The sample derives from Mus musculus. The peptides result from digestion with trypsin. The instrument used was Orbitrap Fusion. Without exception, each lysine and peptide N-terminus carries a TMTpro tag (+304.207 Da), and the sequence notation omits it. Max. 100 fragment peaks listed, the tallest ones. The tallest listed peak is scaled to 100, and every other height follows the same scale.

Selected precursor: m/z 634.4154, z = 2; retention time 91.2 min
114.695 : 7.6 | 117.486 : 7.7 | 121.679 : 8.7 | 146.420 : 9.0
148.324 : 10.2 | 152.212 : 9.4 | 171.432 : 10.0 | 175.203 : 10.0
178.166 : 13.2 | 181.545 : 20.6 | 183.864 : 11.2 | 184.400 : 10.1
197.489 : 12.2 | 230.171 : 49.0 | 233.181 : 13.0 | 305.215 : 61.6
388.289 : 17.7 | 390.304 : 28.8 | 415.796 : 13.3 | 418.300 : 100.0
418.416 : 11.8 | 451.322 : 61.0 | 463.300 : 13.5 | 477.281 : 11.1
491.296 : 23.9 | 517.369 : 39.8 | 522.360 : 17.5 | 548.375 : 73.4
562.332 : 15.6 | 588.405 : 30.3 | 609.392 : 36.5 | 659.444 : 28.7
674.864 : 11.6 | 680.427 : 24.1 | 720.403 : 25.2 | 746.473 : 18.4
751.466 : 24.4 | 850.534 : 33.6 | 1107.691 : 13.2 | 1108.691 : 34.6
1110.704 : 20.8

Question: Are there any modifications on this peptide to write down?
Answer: No, none to report.

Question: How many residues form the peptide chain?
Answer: A total of 7 residues.

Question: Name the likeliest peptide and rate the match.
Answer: LVAASAK (confidence 0.99)

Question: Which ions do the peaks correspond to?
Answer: 305.215 [intact tag], 390.304 [a1], 418.300 [b1], 451.322 [y1], 517.369 [b2], 522.360 [y2], 588.405 [b3], 609.392 [y3], 659.444 [b4], 680.427 [y4], 746.473 [b5], 751.466 [y5], 850.534 [y6]

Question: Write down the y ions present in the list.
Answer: y1, y2, y3, y4, y5 and y6.

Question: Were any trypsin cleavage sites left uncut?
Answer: There are none.

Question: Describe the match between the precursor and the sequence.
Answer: Theoretical m/z 634.4151; mass error +0.5 ppm.